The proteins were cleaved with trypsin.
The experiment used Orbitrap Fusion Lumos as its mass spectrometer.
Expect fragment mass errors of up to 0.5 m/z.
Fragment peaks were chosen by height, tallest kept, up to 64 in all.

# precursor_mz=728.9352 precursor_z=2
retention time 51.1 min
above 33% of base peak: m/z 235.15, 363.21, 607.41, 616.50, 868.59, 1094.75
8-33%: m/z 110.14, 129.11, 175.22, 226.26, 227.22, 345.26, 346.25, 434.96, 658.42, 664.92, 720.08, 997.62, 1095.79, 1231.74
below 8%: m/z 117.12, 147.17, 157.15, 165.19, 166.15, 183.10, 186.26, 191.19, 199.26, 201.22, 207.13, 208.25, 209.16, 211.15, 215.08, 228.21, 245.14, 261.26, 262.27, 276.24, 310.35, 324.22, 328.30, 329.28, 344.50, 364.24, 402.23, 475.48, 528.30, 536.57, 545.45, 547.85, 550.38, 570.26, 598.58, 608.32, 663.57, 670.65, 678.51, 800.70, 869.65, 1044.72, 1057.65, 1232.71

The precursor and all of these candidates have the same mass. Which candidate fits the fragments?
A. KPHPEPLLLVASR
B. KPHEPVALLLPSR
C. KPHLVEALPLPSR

Pick A, KPHPEPLLLVASR. Matched b and y ions by option: 16 for A, 13 for B and 10 for C.

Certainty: near certain
Peaks accounted for: [(110.14, "H immonium"), (157.15, "y1-H2O+"), (175.22, "y1+"), (208.25, "b2-H2O+"), (209.16, "b2-NH3+"), (226.26, "b2+"), (245.14, "y2-NH3+"), (345.26, "b3-H2O+"), (363.21, "b3+"), (364.24, "b3+ iso1"), (434.96, "y8++"), (528.30, "y5-NH3+"), (545.45, "y5+"), (547.85, "y10++"), (607.41, "y11-H2O++"), (616.50, "y11++"), (658.42, "y6+"), (664.92, "y12++"), (720.08, "precursor-H2O++"), (868.59, "y8+"), (869.65, "y8+ iso1"), (997.62, "y9+"), (1094.75, "y10+"), (1095.79, "y10+ iso1"), (1231.74, "y11+"), (1232.71, "y11+ iso1")]